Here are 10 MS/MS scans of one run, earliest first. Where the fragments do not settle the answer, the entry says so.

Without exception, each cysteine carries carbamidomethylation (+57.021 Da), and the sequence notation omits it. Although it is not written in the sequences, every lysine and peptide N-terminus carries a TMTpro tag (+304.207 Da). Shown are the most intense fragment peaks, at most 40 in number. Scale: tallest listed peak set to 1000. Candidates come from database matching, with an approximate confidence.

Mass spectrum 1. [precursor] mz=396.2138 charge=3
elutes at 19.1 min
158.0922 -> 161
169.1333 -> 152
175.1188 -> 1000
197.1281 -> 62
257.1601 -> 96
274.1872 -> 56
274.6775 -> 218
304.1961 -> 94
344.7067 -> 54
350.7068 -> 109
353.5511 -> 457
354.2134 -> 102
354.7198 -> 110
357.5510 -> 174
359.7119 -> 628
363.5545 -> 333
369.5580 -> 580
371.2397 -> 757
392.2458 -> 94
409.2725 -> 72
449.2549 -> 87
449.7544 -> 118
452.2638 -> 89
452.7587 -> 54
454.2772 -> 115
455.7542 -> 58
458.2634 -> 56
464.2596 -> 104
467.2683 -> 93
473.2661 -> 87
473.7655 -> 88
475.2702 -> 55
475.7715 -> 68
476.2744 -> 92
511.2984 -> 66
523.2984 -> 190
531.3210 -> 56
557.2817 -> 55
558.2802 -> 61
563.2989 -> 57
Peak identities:
175.1188  y1 +R
274.1872  y2 +V
371.2397  y3 +P
392.2458  b1 +S
274.6775  b2^2 +R
158.0922  y1-17
257.1601  y2-17
354.2134  y3-17
454.2772  y4-98
531.3210  b2-17
359.7119  b4-98^2
363.5545  parent-98^3
169.1333  PV-28 internal
197.1281  PV internal
Peptide call: SRST[+79.9663]PVR
Certainty: 90%
Not ruled out: SRS[+79.9663]TPVR (prob. 5%)
The doubt is over which residue is modified.
Chemical formula: C40[13C]7H85N14[15N]2O17P
Share of listed intensity explained: 55%
Cleavages seen: 5 of 6

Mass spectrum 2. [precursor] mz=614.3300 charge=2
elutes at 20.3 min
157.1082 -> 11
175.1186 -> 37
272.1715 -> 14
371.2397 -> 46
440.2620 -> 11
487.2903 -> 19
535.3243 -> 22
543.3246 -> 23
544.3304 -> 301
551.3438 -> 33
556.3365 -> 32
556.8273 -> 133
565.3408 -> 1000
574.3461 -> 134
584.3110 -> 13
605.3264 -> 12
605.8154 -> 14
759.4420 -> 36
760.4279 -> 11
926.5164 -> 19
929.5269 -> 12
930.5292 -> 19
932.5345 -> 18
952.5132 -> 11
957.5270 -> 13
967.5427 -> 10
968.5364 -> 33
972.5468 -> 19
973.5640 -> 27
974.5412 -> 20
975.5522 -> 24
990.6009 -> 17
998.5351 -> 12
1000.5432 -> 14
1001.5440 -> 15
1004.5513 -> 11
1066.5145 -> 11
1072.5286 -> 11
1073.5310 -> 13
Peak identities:
175.1186  y1 +R
371.2397  y3 +PV
157.1082  y1-18
440.2620  y4-98
759.4420  b4-98
565.3408  parent-98^2
605.3264  parent-18^2
605.8154  parent-17^2
Peptide call: TQRS[+79.9663]PVR
Certainty: 90%
Chemical formula: C42[13C]7H88N15[15N]2O17P
Share of listed intensity explained: 52%
Cleavages seen: 2 of 6

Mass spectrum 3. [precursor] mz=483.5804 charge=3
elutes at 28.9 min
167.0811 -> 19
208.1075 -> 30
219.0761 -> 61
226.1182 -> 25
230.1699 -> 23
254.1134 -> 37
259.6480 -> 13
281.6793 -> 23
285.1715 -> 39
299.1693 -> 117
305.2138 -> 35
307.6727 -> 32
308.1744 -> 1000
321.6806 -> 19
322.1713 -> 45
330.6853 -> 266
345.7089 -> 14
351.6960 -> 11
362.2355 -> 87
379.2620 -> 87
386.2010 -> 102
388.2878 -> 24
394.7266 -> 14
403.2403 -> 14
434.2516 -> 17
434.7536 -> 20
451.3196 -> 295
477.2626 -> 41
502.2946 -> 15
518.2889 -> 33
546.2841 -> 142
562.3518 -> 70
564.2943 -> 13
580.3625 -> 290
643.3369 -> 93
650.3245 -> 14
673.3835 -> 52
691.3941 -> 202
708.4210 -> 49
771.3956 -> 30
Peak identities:
451.3196  y1 +K
580.3625  y2 +E
708.4210  y3 +Q
403.2403  y4^2 +P
362.2355  b1 +G
477.2626  b2 +D
562.3518  y2-18
281.6793  y2-18^2
691.3941  y3-17
345.7089  y3-18^2
394.7266  y4-17^2
546.2841  b3-98
643.3369  b4-98
771.3956  b5-98
305.2138  whole tag
Peptide call: GDS[+79.9663]PQEK
Certainty: 99%
Chemical formula: C46[13C]14H100N11[15N]4O23P
Share of listed intensity explained: 40%
Cleavages seen: 6 of 6

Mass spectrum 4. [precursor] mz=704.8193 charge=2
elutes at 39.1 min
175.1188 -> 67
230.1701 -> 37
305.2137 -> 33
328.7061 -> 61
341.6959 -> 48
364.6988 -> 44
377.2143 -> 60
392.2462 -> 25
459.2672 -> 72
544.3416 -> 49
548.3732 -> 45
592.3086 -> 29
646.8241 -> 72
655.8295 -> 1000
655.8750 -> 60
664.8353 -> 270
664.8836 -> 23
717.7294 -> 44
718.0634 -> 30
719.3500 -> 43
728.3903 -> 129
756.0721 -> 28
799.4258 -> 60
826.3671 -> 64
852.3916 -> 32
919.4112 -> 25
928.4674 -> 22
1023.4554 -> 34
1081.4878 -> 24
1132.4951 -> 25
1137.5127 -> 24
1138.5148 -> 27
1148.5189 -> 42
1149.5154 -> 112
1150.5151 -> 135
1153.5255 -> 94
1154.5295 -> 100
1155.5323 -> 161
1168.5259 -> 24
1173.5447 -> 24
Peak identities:
175.1188  y1 +R
459.2672  y4 +GNI
719.3500  y6 +ME
392.2462  b1 +S
919.4112  y8-98
592.3086  b3-98
852.3916  b5-98
1023.4554  b7-98
655.8295  parent-98^2
305.2137  whole tag
Peptide call: SMS[+79.9663]MEGNIR
Certainty: 95%
Chemical formula: C47[13C]7H95N14[15N]2O21PS2
Share of listed intensity explained: 41%
Cleavages seen: 4 of 8

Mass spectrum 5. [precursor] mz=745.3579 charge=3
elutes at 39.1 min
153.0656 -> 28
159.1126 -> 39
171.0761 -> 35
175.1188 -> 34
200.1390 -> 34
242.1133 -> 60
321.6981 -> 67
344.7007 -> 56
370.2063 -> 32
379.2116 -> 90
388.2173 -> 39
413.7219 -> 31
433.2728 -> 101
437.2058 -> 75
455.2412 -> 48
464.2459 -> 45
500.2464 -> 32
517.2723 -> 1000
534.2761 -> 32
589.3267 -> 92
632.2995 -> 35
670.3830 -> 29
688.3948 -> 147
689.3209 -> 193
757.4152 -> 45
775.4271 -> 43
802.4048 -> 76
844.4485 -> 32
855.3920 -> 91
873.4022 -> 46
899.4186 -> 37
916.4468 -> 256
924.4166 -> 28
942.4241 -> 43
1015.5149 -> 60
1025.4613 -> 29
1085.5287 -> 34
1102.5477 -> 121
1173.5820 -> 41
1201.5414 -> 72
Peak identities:
175.1188  y1 +R
517.2723  y5
632.2995  y6 +D
689.3209  y7 +G
802.4048  y8 +L
916.4468  y9 +N
1015.5149  y10 +V
1102.5477  y11 +S
1173.5820  y12 +A
433.2728  b1 +Q
873.4022  b5
500.2464  y5-17
899.4186  y9-17
1085.5287  y11-17
589.3267  b3-98
688.3948  b4-98
775.4271  b5-98
855.3920  b5-18
942.4241  b6-18
1201.5414  b9-18
242.1133  PGS internal
Peptide call: QSS[+79.9663]VSSTASVNLGDPGSTR
Certainty: 55%
Not ruled out: QS[+79.9663]SVSSTASVNLGDPGSTR (prob. 40%)
The doubt is over which residue is modified.

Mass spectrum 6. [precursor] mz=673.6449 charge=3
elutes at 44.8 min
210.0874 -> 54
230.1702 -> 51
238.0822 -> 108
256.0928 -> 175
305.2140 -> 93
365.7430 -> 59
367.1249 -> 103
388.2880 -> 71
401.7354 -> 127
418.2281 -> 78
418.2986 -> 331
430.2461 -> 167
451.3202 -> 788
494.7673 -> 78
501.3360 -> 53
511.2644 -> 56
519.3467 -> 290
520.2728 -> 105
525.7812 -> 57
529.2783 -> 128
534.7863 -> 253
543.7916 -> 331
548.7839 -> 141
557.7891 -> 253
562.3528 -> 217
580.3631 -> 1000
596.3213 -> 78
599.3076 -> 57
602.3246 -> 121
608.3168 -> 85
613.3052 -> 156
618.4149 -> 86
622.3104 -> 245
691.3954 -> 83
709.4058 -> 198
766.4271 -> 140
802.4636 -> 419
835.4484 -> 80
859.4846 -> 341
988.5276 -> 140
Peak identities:
451.3202  y1 +K
580.3631  y2 +E
709.4058  y3 +E
766.4271  y4 +G
418.2986  b1 +L
519.3467  b2 +T
618.4149  b3 +V
562.3528  y2-18
691.3954  y3-18
835.4484  y5-98
418.2281  y5-98^2
511.2644  y7-98^2
501.3360  b2-18
802.4636  b5-98
859.4846  b6-98
988.5276  b7-98
305.2140  whole tag
Peptide call: LTVS[+79.9663]DGES[+79.9663]GEEK
Certainty: 99%
Chemical formula: C66[13C]14H135N15[15N]4O36P2
Share of listed intensity explained: 59%
Cleavages seen: 7 of 11

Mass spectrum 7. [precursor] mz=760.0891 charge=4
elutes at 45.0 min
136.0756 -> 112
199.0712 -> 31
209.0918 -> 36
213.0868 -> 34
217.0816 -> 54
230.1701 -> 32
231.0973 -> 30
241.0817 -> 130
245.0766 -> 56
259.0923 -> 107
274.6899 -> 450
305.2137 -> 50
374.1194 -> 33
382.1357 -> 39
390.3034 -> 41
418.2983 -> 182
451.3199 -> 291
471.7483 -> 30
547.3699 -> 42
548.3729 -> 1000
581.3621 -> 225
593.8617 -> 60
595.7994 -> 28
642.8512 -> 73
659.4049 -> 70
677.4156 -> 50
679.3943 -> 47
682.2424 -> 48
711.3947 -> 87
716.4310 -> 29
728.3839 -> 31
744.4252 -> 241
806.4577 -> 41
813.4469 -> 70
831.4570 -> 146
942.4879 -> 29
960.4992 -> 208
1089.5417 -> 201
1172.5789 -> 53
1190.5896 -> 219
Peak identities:
451.3199  y1 +K
548.3729  y2 +P
274.6899  y2^2
677.4156  y3 +E
806.4577  y4 +E
418.2983  b1 +I
581.3621  b2 +Y
744.4252  b3 +Y
831.4570  b4 +S
960.4992  b5 +E
1089.5417  b6 +E
1190.5896  b7 +T
659.4049  y3-18
813.4469  b4-18
942.4879  b5-18
1172.5789  b7-18
390.3034  a1
716.4310  a3
199.0712  SE-18 internal
213.0868  ET-18 internal
217.0816  SE internal
231.0973  ET internal
241.0817  EE-18 internal
245.0766  ED internal
259.0923  EE internal
374.1194  EDE internal
136.0756  Y immonium
305.2137  whole tag
Peptide call: IYYSEETSS[+79.9663]DQGNEDEEEPK
Certainty: 70%
Not ruled out: IYYSEETS[+79.9663]SDQGNEDEEEPK (prob. 25%)
The doubt is over which residue is modified.

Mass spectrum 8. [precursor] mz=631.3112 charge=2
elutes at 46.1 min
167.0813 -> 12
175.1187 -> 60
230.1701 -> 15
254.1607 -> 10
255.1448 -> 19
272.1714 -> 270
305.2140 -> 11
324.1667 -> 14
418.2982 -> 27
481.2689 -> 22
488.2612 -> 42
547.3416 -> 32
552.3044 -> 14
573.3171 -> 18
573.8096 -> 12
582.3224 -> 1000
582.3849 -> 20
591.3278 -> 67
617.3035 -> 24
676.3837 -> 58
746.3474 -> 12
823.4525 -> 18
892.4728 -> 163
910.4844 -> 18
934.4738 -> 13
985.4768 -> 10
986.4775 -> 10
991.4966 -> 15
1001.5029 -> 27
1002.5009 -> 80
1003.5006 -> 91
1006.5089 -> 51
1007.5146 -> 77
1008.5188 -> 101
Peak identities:
175.1187  y1 +R
272.1714  y2 +P
418.2982  b1 +L
547.3416  b2 +E
676.3837  b3 +E
823.4525  b4 +F
254.1607  y2-18
255.1448  y2-17
488.2612  y4-98
617.3035  y5-98
746.3474  y6-98
892.4728  b5-98
582.3224  parent-98^2
305.2140  whole tag
Peptide call: LEEFS[+79.9663]PR
Certainty: 99%
Chemical formula: C47[13C]7H86N11[15N]2O19P
Share of listed intensity explained: 72%
Cleavages seen: 6 of 6

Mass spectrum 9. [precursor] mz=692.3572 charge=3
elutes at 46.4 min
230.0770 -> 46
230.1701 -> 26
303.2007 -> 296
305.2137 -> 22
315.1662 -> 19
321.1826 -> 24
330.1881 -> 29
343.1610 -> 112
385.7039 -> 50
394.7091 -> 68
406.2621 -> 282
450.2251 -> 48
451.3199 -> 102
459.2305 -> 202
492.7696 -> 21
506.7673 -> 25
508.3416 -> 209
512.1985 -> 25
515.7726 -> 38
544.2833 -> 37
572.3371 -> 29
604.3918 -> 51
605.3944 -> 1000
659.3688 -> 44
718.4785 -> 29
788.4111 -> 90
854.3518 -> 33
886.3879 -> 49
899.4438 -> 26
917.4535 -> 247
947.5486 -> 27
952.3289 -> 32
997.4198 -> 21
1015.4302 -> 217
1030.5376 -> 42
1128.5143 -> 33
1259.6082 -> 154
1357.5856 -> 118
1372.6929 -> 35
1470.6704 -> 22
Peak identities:
451.3199  y1 +K
508.3416  y2 +G
605.3944  y3 +P
303.2007  y3^2
718.4785  y4 +I
947.5486  y7 +GGD
406.2621  b1 +T
886.3879  b5
1015.4302  b6 +E
1128.5143  b7 +L
1357.5856  b10 +GGD
1470.6704  b11 +I
572.3371  b3-98
659.3688  b4-98
788.4111  b5-98
917.4535  b6-98
997.4198  b6-18
1030.5376  b7-98
1259.6082  b10-98
1372.6929  b11-98
230.0770  GGD internal
343.1610  LGGD internal
305.2137  whole tag
Peptide call: TPS[+79.9663]SEELGGDIPGK
Certainty: 65%
Not ruled out: TPSS[+79.9663]EELGGDIPGK (prob. 25%); T[+79.9663]PSSEELGGDIPGK (prob. 10%)
The doubt is over which residue is modified.

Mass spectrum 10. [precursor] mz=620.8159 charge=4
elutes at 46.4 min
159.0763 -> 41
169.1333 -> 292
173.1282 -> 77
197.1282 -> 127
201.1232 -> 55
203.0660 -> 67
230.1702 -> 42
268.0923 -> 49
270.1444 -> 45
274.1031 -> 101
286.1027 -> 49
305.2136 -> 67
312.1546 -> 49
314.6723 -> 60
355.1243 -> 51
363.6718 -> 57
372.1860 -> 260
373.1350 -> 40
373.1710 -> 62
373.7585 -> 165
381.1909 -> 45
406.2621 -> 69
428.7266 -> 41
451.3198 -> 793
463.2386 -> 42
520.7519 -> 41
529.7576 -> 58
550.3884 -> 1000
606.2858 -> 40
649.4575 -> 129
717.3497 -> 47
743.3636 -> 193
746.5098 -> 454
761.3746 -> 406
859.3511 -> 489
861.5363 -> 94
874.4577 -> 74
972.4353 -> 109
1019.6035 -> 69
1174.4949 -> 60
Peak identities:
451.3198  y1 +K
550.3884  y2 +V
649.4575  y3 +V
746.5098  y4 +P
373.7585  y4^2
861.5363  y5 +D
1019.6035  y7 +SA
406.2621  b1 +T
859.3511  b5
972.4353  b6 +L
1174.4949  b8 +SD
761.3746  b5-98
874.4577  b6-98
159.0763  SA internal
169.1333  PV-28 internal
173.1282  LS-28 internal
197.1282  PV internal
201.1232  LS internal
203.0660  SD internal
274.1031  SAD internal
312.1546  DPV internal
373.1710  GDLS internal
305.2136  whole tag
Peptide call: TS[+79.9663]NGDLSDSTVSADPVVK
Certainty: 98%
Chemical formula: C89[13C]14H173N22[15N]4O41P
Share of listed intensity explained: 81%
Cleavages seen: 10 of 17

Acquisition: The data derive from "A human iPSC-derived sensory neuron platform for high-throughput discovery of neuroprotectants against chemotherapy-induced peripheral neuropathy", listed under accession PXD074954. Biological source: Homo sapiens. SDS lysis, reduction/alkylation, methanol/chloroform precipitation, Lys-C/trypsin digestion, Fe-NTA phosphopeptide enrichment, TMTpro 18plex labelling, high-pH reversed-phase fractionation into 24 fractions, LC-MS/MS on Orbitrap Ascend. The protease here was trypsin. Fragmentation: HCD; instrument: Orbitrap Ascend.